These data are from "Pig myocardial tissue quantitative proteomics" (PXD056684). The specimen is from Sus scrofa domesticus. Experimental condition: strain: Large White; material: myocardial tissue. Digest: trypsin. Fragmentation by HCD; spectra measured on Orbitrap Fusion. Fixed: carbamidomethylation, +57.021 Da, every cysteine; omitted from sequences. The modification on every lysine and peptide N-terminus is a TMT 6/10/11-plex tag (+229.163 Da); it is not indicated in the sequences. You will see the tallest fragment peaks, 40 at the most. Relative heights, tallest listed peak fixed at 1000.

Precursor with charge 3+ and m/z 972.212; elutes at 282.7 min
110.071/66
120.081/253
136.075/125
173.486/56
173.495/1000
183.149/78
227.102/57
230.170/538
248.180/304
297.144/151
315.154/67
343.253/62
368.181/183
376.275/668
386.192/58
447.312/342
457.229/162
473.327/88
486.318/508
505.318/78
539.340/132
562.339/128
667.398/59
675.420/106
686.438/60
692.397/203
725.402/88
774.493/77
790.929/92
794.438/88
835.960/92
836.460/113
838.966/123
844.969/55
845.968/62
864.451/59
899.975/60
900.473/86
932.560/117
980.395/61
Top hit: IKVGDPAEDFGTFFSAVIDAK
Confidence: 0.99
PTMs: only the fixed ones
Share of listed intensity explained: 50%
Bond coverage: 11 of 20
Measured neutral mass: 2913.614 Da
Ions assigned:
110.071/66 <unknown>
120.081/253 <Imm-F>
136.075/125 <unknown>
173.486/56 <unknown>
173.495/1000 <unknown>
183.149/78 <unknown>
227.102/57 <unknown>
230.170/538 <whole tag>
248.180/304 <unknown>
297.144/151 <unknown>
315.154/67 <unknown>
343.253/62 <b1>
368.181/183 <unknown>
376.275/668 <y1>
386.192/58 <unknown>
447.312/342 <y2>
457.229/162 <unknown>
473.327/88 <unknown>
486.318/508 <b5++>
505.318/78 <unknown>
539.340/132 <unknown>
562.339/128 <y3>
667.398/59 <unknown>
675.420/106 <y4>
686.438/60 <unknown>
692.397/203 <b9++>
725.402/88 <unknown>
774.493/77 <y5>
790.929/92 <unknown>
794.438/88 <b11++>
835.960/92 <b12-H2O++>
836.460/113 <b12-NH3++>
838.966/123 <unknown>
844.969/55 <b12++>
845.968/62 <unknown>
864.451/59 <unknown>
899.975/60 <unknown>
900.473/86 <unknown>
932.560/117 <y7>
980.395/61 <unknown>